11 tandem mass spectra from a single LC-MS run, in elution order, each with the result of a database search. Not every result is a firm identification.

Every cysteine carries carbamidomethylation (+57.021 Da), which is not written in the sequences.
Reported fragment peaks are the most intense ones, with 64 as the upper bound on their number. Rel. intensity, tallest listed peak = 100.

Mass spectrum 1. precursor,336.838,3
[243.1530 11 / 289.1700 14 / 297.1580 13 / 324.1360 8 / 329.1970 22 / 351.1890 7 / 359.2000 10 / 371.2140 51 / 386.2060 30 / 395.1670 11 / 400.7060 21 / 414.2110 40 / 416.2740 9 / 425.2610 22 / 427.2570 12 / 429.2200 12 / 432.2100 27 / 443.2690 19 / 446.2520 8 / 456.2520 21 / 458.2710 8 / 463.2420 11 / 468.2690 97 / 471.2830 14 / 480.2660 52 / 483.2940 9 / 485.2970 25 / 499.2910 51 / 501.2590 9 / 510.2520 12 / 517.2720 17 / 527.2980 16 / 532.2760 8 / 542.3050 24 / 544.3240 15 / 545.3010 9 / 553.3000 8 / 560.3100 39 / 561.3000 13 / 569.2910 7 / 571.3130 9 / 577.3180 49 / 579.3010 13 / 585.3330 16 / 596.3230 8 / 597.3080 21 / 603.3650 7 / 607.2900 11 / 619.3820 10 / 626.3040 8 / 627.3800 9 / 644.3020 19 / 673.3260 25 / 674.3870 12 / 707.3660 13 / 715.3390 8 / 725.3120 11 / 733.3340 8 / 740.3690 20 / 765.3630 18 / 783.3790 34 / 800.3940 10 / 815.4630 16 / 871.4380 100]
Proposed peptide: HAGEEPGRR - 99%
Formula: C40H65N17O14 | Theoretical neutral mass: 1007.4897 Da | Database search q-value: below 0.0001 | Taxon: Mus musculus
Ions assigned: 243.1530 -> y4^2; 371.2140 -> y3-NH3; 395.1670 -> b4; 400.7060 -> y7^2; 468.2690 -> y4-NH3; 485.2970 -> y4; 596.3230 -> y5-H2O; 597.3080 -> y5-NH3; 783.3790 -> y7-NH3; 800.3940 -> y7; 871.4380 -> y8

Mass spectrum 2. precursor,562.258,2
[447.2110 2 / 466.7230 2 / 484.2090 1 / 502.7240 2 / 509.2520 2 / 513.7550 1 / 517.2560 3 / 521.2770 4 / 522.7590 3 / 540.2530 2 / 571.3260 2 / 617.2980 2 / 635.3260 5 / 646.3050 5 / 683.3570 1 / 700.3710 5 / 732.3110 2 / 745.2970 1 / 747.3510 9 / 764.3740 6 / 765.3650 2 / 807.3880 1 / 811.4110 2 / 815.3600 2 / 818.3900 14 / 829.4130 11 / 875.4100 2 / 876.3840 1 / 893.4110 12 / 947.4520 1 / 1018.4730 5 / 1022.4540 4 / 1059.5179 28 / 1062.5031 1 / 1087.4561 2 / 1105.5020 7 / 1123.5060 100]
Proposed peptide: TEEENAM(ox)RK - 99%
Formula: C43H74N14O19S | Theoretical neutral mass: 1122.4975 Da | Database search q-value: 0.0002 | Taxon: Mus musculus
Ions assigned: 447.2110 -> y7^2; 502.7240 -> y8-H2O^2; 521.2770 -> y4; 571.3260 -> y5-CH4SO; 635.3260 -> y5; 700.3710 -> y6-CH4SO; 747.3510 -> y6-NH3; 764.3740 -> y6; 829.4130 -> y7-CH4SO; 875.4100 -> y7-H2O; 876.3840 -> y7-NH3; 893.4110 -> y7; 1022.4540 -> y8; 1123.5060 -> precursor

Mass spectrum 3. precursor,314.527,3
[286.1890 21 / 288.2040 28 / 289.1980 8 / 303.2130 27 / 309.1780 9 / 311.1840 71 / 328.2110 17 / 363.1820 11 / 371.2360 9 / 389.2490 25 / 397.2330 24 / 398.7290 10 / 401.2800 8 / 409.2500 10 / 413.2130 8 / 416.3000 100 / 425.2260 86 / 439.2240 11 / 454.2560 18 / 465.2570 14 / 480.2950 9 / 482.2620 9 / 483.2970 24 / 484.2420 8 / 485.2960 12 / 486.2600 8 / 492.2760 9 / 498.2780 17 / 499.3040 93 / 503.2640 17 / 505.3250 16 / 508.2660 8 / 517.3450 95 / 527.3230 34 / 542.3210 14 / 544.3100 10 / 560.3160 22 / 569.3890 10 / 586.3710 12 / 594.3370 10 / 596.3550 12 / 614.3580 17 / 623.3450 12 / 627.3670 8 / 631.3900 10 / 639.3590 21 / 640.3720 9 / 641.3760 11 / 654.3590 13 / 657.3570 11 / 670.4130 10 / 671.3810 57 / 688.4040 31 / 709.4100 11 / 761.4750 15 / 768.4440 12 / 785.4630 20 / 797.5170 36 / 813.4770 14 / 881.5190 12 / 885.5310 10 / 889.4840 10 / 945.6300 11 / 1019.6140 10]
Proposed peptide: RPGNTLRK - 99%
Formula: C39H72N16O11 | Theoretical neutral mass: 940.5566 Da | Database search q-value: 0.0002 | Taxon: Mus musculus
Ions assigned: 286.1890 -> y2-NH3; 303.2130 -> y2; 311.1840 -> b3; 397.2330 -> a4; 416.3000 -> y3; 425.2260 -> b4; 508.2660 -> b5-H2O; 517.3450 -> y4; 614.3580 -> y5-NH3; 631.3900 -> y5; 639.3590 -> b6; 671.3810 -> y6-NH3; 688.4040 -> y6; 768.4440 -> y7-NH3; 785.4630 -> y7

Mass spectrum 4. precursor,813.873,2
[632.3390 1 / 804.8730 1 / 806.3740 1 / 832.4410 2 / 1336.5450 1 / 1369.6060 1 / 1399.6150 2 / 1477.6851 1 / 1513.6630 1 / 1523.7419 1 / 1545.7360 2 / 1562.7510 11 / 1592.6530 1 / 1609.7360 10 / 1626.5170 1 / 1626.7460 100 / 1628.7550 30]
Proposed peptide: INGM(ox)SM(ox)ETVNKDQK - 90%
Formula: C64H111N19O26S2 | Theoretical neutral mass: 1625.7389 Da | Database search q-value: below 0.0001
Ions assigned: 632.3390 -> y5; 804.8730 -> precursor-H2O^2; 832.4410 -> y7; 1399.6150 -> y12; 1513.6630 -> y13; 1626.7460 -> precursor

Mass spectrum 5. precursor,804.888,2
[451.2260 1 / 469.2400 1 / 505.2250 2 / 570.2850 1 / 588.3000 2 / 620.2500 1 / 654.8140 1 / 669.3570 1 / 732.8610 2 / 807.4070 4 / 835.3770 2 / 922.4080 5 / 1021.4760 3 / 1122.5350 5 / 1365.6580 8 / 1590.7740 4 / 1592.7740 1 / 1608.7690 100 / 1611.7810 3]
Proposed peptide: GSVGSVTVSSKDNDEK - 99%
Formula: C64H109N19O29 | Theoretical neutral mass: 1607.7639 Da | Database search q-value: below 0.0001 | Taxon: Mus musculus
Ions assigned: 469.2400 -> b6-H2O; 505.2250 -> y4; 570.2850 -> b7-H2O; 588.3000 -> b7; 620.2500 -> y5; 654.8140 -> y12^2; 669.3570 -> b8-H2O; 732.8610 -> y14^2; 835.3770 -> y7; 922.4080 -> y8; 1021.4760 -> y9; 1122.5350 -> y10; 1365.6580 -> y13; 1608.7690 -> precursor

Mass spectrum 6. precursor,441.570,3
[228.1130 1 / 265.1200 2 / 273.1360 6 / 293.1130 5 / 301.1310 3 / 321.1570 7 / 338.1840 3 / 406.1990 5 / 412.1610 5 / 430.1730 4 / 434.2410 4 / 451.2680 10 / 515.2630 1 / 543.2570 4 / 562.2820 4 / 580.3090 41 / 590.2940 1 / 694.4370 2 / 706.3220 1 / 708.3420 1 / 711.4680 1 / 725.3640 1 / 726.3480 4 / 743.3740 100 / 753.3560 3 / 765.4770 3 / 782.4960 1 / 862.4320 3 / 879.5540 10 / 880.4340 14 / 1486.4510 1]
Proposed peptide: (pyro)-QFEKQVELYR - 75%
Ions assigned: 321.1570 -> y2-NH3; 338.1840 -> y2; 406.1990 -> int. ELY; 434.2410 -> y3-NH3; 451.2680 -> y3; 580.3090 -> y4; 725.3640 -> b6-H2O; 726.3480 -> b6-NH3; 743.3740 -> b6

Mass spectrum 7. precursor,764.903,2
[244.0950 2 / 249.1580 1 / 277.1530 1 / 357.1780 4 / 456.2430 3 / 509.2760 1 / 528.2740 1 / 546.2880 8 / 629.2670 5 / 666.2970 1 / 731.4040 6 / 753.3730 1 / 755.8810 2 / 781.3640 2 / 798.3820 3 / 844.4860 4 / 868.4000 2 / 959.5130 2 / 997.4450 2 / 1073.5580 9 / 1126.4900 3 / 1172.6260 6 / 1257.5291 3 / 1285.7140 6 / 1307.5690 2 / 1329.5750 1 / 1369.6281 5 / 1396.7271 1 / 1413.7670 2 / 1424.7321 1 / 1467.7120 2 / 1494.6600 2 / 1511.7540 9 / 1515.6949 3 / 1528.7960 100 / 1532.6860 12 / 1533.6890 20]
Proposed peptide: DQLVNDIGKPSSQK - 99%
Formula: C64H109N19O24 | Theoretical neutral mass: 1527.7893 Da | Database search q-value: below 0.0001 | Taxon: Mus musculus
Ions assigned: 244.0950 -> b2; 357.1780 -> b3; 456.2430 -> b4; 528.2740 -> y5-H2O; 546.2880 -> y5; 731.4040 -> y7; 781.3640 -> b7-NH3; 844.4860 -> y8; 959.5130 -> y9; 1073.5580 -> y10; 1172.6260 -> y11; 1285.7140 -> y12; 1396.7271 -> y13-NH3; 1413.7670 -> y13; 1528.7960 -> precursor

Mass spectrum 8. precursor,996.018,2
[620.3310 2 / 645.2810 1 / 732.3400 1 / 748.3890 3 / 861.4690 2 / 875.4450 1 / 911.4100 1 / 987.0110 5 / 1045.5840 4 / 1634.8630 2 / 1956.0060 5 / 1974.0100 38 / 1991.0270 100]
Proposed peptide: QLDSSNSTIAILQTEKDK - 90%
Formula: C83H143N23O33 | Theoretical neutral mass: 1990.0219 Da | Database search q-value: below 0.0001 | Taxon: Mus musculus
Ions assigned: 620.3310 -> y5; 645.2810 -> b6; 748.3890 -> y6; 861.4690 -> y7; 875.4450 -> y16^2; 987.0110 -> precursor-H2O^2; 1045.5840 -> y9; 1634.8630 -> y15; 1991.0270 -> precursor

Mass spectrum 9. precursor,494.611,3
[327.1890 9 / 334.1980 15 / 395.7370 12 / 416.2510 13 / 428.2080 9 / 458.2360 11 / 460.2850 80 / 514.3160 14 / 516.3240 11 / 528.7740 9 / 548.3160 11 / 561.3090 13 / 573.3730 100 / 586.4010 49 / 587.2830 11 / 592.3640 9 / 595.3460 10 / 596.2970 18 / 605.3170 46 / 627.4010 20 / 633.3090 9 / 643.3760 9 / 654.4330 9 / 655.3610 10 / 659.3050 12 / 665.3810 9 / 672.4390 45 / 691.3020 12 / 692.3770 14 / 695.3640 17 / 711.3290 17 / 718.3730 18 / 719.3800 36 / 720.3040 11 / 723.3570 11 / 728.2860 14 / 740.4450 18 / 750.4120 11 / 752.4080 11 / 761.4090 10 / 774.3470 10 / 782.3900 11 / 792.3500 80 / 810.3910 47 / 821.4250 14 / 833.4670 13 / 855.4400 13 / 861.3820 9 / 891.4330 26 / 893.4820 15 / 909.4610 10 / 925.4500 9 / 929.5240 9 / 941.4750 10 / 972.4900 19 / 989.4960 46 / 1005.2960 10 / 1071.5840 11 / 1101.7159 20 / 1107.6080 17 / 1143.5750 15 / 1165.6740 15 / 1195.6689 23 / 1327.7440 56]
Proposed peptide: GPLREPCVLTLAR - 90%
Formula: C64H112N20O18S | Theoretical neutral mass: 1480.8184 Da | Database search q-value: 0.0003 | Taxon: Mus musculus
Ions assigned: 460.2850 -> y4; 573.3730 -> y5; 654.4330 -> y6-H2O; 672.4390 -> y6; 810.3910 -> b7; 909.4610 -> b8; 929.5240 -> y8; 1327.7440 -> y11

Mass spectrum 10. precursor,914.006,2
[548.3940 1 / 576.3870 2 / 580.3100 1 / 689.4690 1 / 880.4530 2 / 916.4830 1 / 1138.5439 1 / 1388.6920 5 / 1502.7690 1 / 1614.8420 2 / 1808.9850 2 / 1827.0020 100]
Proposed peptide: VLLLHLEEGKDLEYR - 90%
Formula: C83H135N21O25 | Theoretical neutral mass: 1825.9938 Da | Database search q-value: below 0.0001 | Taxon: Mus musculus
Ions assigned: 548.3940 -> a5; 576.3870 -> b5; 580.3100 -> y4; 689.4690 -> b6; 880.4530 -> y7; 1138.5439 -> y9; 1388.6920 -> y11; 1614.8420 -> y13; 1827.0020 -> precursor

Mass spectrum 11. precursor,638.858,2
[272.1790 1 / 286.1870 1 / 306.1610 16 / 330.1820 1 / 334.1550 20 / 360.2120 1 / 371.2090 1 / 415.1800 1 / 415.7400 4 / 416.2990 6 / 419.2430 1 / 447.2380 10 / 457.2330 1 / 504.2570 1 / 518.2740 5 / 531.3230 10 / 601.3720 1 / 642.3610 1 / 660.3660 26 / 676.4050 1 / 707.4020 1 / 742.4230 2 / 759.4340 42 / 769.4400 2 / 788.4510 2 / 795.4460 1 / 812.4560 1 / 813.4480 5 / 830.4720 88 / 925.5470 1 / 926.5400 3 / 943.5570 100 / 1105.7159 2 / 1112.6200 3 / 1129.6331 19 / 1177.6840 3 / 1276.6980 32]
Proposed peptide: FWLAVEDLKR - 99%
Formula: C61H93N15O15 | Theoretical neutral mass: 1275.6976 Da | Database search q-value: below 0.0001 | Taxon: Mus musculus
Ions assigned: 286.1870 -> y2-NH3; 306.1610 -> a2; 334.1550 -> b2; 371.2090 -> int. WLA; 415.1800 -> int. AVED; 415.7400 -> y7^2; 416.2990 -> y3; 419.2430 -> a3; 447.2380 -> b3; 518.2740 -> b4; 531.3230 -> y4; 642.3610 -> y5-H2O; 660.3660 -> y5; 759.4340 -> y6; 812.4560 -> y7-H2O; 813.4480 -> y7-NH3; 830.4720 -> y7; 925.5470 -> y8-H2O; 943.5570 -> y8; 1129.6331 -> y9; 1276.6980 -> precursor

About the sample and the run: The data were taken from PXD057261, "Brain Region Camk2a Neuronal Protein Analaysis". Sampled organism(s): Mus musculus. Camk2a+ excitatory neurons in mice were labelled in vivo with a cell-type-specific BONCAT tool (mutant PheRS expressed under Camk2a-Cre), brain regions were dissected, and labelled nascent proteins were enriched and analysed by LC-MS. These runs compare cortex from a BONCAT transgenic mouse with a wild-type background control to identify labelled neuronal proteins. Brain tissue sonicated in urea/SDS lysis buffer, lipid and nucleic acid removal, pre-clearing, enrichment of azide-labelled proteins on DBCO agarose beads, digestion, desalting; nanoElute C18 25 cm, 32 min gradient, timsTOF Pro DDA-PASEF. Sample conditions: extract: BONCAT-labelled protein enrichment (DBCO beads). Protein digestion was performed with trypsin. Data were collected on timsTOF Pro.